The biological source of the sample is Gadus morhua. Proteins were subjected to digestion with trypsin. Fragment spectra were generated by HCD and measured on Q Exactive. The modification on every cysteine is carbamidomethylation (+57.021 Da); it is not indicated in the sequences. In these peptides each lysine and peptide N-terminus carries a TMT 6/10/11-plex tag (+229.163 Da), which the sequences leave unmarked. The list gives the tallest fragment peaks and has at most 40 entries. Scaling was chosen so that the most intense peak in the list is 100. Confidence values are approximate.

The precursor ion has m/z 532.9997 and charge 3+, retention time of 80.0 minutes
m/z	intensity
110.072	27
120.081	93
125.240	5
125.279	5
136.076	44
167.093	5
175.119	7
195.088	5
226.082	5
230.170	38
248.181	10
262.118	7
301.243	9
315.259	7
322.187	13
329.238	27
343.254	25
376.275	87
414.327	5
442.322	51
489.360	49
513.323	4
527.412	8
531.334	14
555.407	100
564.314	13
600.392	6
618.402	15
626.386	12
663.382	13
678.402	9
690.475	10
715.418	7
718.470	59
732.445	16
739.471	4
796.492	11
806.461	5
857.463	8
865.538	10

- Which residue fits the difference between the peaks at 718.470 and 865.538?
  Gap 147.068: phenylalanine (F), residue mass 147.068.

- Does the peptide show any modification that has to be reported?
  No, none to report.

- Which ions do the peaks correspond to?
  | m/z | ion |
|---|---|
| 376.28 | y1+ |
| 489.36 | y2+ |
| 618.40 | y3+ |
| 732.45 | y4+ |
| 329.24 | b1+ |
| 442.32 | b2+ |
| 555.41 | b3+ |
| 718.47 | b4+ |
| 865.54 | b5+ |
| 600.39 | y3-H2O+ |
| 715.42 | y4-NH3+ |
| 301.24 | a1+ |
| 414.33 | a2+ |
| 527.41 | a3+ |
| 690.48 | a4+ |
| 262.12 | int(FN) |
| 120.08 | imm(F) |
| 136.08 | imm(Y) |
| 230.17 | cleaved tag |

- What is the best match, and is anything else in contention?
  VILYFNELK
Estimated confidence: 0.99
Other candidates: none